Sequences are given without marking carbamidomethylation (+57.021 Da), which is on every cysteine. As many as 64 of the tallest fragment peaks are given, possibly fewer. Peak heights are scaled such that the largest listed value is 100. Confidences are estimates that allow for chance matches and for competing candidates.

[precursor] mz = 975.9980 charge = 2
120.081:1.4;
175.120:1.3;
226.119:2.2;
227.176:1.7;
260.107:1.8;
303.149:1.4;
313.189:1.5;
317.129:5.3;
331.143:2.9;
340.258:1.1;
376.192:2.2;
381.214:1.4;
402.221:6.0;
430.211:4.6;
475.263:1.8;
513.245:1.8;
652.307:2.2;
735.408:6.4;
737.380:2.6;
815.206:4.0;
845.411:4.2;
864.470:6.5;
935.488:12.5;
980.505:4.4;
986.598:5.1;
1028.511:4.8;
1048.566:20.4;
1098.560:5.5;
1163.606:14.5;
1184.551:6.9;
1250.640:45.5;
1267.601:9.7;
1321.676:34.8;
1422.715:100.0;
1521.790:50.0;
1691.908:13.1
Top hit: VCGIVTASDLAEFLVGSGR
Conf.: 90%
Modified residues: only the fixed ones
Molecular formula: C84H139N23O28S
Precursor error: -3.4 ppm
Explained intensity: 83%
Protein: AMP-activated protein kinase subunit, putative (BN1205_091690, V4ZG55)
Species: Toxoplasma gondii
Peaks accounted for:
ion	m/z
immonium F	120.081
y1	175.120
b2	260.107
b3	317.129
int. CGI	331.143
y4	376.192
b4	430.211
y5	475.263
y7	735.408
y8	864.470
y9	935.488
y10	1048.566
y11	1163.606
y12	1250.640
y13	1321.676
y14	1422.715
y15	1521.790
y17	1691.908

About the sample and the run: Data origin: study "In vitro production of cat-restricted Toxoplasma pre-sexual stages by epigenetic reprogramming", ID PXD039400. Organisms in this study: Homo sapiens and Toxoplasma gondii RH. Experimental condition: strain: RH AP2XII-1 mAID / AP2XI-2 mAID; material: infected human foreskin fibroblast cells; genotype: AP2XII-1 and AP2XI-2 conditional double knockdown (auxin-inducible degron); treatment: indole-3-acetic acid (AP2 depletion); time: 48 h; medium: DMEM with 10% fetal bovine serum. Digested with trypsin. Measured on Q Exactive HF.